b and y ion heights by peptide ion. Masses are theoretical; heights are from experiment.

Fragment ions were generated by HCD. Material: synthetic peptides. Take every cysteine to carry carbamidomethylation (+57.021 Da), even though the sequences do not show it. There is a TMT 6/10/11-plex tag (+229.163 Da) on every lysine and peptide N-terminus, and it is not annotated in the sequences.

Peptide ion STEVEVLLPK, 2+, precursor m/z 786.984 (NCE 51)
Mz=317.20, int=0.36, label=b1
Mz=376.28, int=0.21, label=y1
Mz=418.25, int=0.27, label=b2
Mz=473.33, int=0.30, label=y2
Mz=547.29, int=1.00, label=b3
Mz=646.36, int=0.47, label=b4
Mz=775.40, int=0.66, label=b5
Mz=874.47, int=0.06, label=b6

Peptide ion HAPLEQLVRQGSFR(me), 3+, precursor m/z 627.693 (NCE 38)
Mz=189.13, int=0.76, label=y1
Mz=268.16, int=0.16, label=b3^2
Mz=324.71, int=0.10, label=b4^2
Mz=336.20, int=0.04, label=y2
Mz=367.23, int=0.61, label=b1
Mz=389.23, int=0.21, label=b5^2
Mz=423.24, int=0.06, label=y3
Mz=432.25, int=0.06, label=y7^2
Mz=438.27, int=0.84, label=b2
Mz=453.26, int=0.42, label=b6^2
Mz=480.26, int=0.22, label=y4
Mz=488.79, int=0.05, label=y8^2
Mz=509.80, int=0.09, label=b7^2
Mz=552.82, int=0.43, label=y9^2
Mz=608.32, int=0.30, label=y5
Mz=617.34, int=0.07, label=y10^2
Mz=637.38, int=0.11, label=b9^2
Mz=648.40, int=0.15, label=b4
Mz=701.41, int=0.06, label=b10^2
Mz=722.41, int=0.89, label=y12^2
Mz=729.92, int=0.04, label=b11^2
Mz=757.93, int=0.82, label=y13^2
Mz=773.44, int=0.13, label=b12^2
Mz=777.45, int=0.24, label=b5
Mz=846.97, int=0.13, label=b13^2
Mz=863.48, int=1.00, label=y7
Mz=905.50, int=0.12, label=b6

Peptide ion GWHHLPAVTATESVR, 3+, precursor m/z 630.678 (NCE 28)
Mz=175.12, int=0.04, label=y1
Mz=305.67, int=0.01, label=b3^2
Mz=361.22, int=0.03, label=y3
Mz=374.20, int=1.00, label=b4^2
Mz=430.74, int=0.66, label=b5^2
Mz=473.27, int=0.02, label=b2
Mz=479.27, int=0.02, label=b6^2
Mz=514.79, int=0.04, label=b7^2
Mz=515.78, int=0.22, label=y10^2
Mz=564.32, int=0.03, label=b8^2
Mz=572.32, int=0.02, label=y11^2
Mz=591.31, int=0.04, label=y5
Mz=610.33, int=0.47, label=b3
Mz=614.84, int=0.05, label=b9^2
Mz=640.85, int=0.02, label=y12^2
Mz=662.35, int=0.05, label=y6
Mz=747.39, int=0.11, label=b4
Mz=763.39, int=0.11, label=y7
Mz=765.41, int=0.02, label=b12^2
Mz=860.47, int=0.13, label=b5
Mz=862.46, int=0.08, label=y8
Mz=933.50, int=0.04, label=y9
Mz=1030.55, int=0.60, label=y10
Mz=1143.64, int=0.04, label=y11

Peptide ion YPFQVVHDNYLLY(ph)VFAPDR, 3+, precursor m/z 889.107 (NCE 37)
Mz=175.12, int=0.63, label=y1
Mz=387.20, int=0.63, label=y3
Mz=393.23, int=0.67, label=b1
Mz=458.24, int=0.26, label=y4
Mz=490.29, int=0.08, label=b2
Mz=550.81, int=0.21, label=b7^2
Mz=605.30, int=0.26, label=y5
Mz=608.32, int=0.46, label=b8^2
Mz=637.35, int=0.50, label=b3
Mz=665.34, int=0.42, label=b9^2
Mz=704.37, int=0.19, label=y6
Mz=746.87, int=0.46, label=b10^2
Mz=765.41, int=1.00, label=b4
Mz=803.42, int=0.31, label=b11^2
Mz=864.48, int=0.79, label=b5
Mz=947.40, int=0.29, label=y7
Mz=963.55, int=0.65, label=b6
Mz=981.47, int=0.12, label=b13^2
Mz=1060.49, int=0.44, label=y8
Mz=1173.57, int=0.29, label=y9
Mz=1336.63, int=0.14, label=y10
Mz=1450.68, int=0.17, label=y11
Mz=1565.70, int=0.13, label=y12

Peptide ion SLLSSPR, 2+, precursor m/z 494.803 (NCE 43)
Mz=175.12, int=0.47, label=y1
Mz=272.17, int=0.37, label=y2
Mz=317.20, int=0.57, label=b1
Mz=359.20, int=0.11, label=y3
Mz=430.29, int=1.00, label=b2
Mz=446.24, int=0.19, label=y4
Mz=543.37, int=0.73, label=b3
Mz=559.32, int=0.17, label=y5
Mz=630.40, int=0.66, label=b4
Mz=672.40, int=0.17, label=y6
Mz=717.43, int=0.26, label=b5

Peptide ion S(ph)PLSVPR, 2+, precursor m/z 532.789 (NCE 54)
Mz=175.12, int=1.00, label=y1
Mz=272.17, int=0.28, label=y2
Mz=371.24, int=0.11, label=y3
Mz=397.17, int=0.12, label=b1
Mz=458.27, int=0.15, label=y4
Mz=571.36, int=0.09, label=y5
Mz=668.41, int=0.08, label=y6

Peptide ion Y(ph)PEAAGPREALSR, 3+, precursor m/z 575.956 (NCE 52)
Mz=175.12, int=0.60, label=y1
Mz=262.15, int=0.11, label=y2
Mz=375.24, int=0.07, label=y3
Mz=414.74, int=0.03, label=y7^2
Mz=443.25, int=0.03, label=y8^2
Mz=446.27, int=0.25, label=y4
Mz=473.20, int=1.00, label=b1
Mz=478.77, int=0.02, label=y9^2
Mz=514.29, int=0.07, label=y10^2
Mz=570.25, int=0.06, label=b2
Mz=575.31, int=0.18, label=y5
Mz=578.81, int=0.01, label=y11^2
Mz=627.33, int=0.08, label=y12^2
Mz=640.80, int=0.02, label=b9^2
Mz=676.32, int=0.01, label=b10^2
Mz=699.30, int=0.35, label=b3
Mz=770.33, int=0.11, label=b4
Mz=841.37, int=0.04, label=b5
Mz=898.39, int=0.03, label=b6

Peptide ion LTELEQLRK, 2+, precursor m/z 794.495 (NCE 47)
Mz=343.25, int=0.76, label=b1
Mz=376.28, int=1.00, label=y1
Mz=444.30, int=0.35, label=b2
Mz=532.38, int=0.08, label=y2
Mz=573.34, int=0.84, label=b3
Mz=686.43, int=0.34, label=b4
Mz=773.52, int=0.17, label=y4
Mz=815.47, int=0.41, label=b5
Mz=943.53, int=0.27, label=b6
Mz=1015.65, int=0.09, label=y6
Mz=1056.61, int=0.12, label=b7
Mz=1245.74, int=0.06, label=y8

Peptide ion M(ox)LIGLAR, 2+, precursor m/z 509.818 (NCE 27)
Mz=175.12, int=1.00, label=y1
Mz=246.16, int=0.04, label=y2
Mz=377.21, int=0.18, label=b1
Mz=416.26, int=0.11, label=y4
Mz=490.29, int=0.07, label=b2
Mz=529.35, int=0.13, label=y5
Mz=603.37, int=0.13, label=b3
Mz=642.43, int=0.20, label=y6
Mz=660.40, int=0.21, label=b4
Mz=773.48, int=0.23, label=b5
Mz=844.52, int=0.19, label=b6